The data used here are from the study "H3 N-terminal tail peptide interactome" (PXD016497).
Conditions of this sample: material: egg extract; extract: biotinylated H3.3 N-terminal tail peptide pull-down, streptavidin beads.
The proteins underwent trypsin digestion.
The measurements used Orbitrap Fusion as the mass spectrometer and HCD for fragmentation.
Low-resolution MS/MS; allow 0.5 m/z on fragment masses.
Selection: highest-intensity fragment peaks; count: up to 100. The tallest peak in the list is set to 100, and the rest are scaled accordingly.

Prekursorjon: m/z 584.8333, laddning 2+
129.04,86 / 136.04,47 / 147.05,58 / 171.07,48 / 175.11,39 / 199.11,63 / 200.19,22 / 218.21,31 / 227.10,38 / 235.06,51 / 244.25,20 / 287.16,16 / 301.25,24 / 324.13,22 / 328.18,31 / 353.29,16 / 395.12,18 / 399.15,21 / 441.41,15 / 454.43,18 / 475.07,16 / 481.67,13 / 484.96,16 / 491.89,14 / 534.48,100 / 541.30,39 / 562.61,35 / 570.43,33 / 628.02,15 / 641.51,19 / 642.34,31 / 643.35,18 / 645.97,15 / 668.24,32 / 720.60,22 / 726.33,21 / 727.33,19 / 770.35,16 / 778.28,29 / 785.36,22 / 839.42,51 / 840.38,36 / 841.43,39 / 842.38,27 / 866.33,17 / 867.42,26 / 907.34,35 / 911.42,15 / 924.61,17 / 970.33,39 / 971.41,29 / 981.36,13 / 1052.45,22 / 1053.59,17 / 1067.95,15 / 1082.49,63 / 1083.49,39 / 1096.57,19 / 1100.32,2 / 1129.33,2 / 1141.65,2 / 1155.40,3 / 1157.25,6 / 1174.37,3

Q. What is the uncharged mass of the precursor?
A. 1167.652 Da. Working: subtract the proton mass 1.00728 from the m/z, then multiply by 2.

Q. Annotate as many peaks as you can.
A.
* 147.05 = y1 +K
* 218.21 = y2 +A
* 541.30 = y5 +PLL
* 642.34 = y6 +T
* 770.35 = y7 +Q
* 841.43 = y8 +A
* 970.33 = y9 +E
* 534.48 = y10++ +P
* 199.11 = b2 +TP
* 328.18 = b3 +E
* 399.15 = b4 +A
* 129.04 = y1-H2O
* 171.07 = a2
* 842.38 = y8 isotope
* 971.41 = y9 isotope

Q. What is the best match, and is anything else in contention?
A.
1) TPEAQTPLLAK, probability 0.99

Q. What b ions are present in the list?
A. b2, b3 and b4.

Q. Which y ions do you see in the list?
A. y1, y2, y5, y6, y7, y8, y9 and y10.

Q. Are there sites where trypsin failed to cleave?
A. No missed cleavages.

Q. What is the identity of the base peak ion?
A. The peak at m/z 534.48 belongs to y10++, i.e. the last 10 residues (PEAQTPLLAK), charge 2+.